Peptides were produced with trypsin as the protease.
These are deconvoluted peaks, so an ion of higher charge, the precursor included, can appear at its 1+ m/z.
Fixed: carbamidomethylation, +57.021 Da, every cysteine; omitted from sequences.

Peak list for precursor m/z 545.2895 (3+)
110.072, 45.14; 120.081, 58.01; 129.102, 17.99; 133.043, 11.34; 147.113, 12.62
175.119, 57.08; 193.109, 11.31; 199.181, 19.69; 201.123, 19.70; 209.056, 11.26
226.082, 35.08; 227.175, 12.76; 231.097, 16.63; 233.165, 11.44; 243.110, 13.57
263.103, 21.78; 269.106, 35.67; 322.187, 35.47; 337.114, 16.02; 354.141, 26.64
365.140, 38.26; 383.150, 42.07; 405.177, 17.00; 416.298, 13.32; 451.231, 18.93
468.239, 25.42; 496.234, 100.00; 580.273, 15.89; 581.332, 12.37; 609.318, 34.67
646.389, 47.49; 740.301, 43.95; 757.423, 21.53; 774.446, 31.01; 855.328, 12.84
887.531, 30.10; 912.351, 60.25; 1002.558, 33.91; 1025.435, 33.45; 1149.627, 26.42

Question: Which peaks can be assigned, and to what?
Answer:
120.081  immonium F
175.119  y1
226.082  b2-H2O
354.141  b3-H2O
416.298  y3
646.389  y5
757.423  y6-NH3
774.446  y6
887.531  y7
1002.558  y8
1149.627  y9

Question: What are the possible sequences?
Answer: ENQLFDLQTEIKR [99%]

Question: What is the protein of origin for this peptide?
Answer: LOW QUALITY PROTEIN: rootletin-like (LOC118265867, A0A9R0CZM8, Spodoptera frugiperda), residues 1583 to 1595 (not unique: other genes encoding it, 1).

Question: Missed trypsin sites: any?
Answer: Yes, 1: after K12.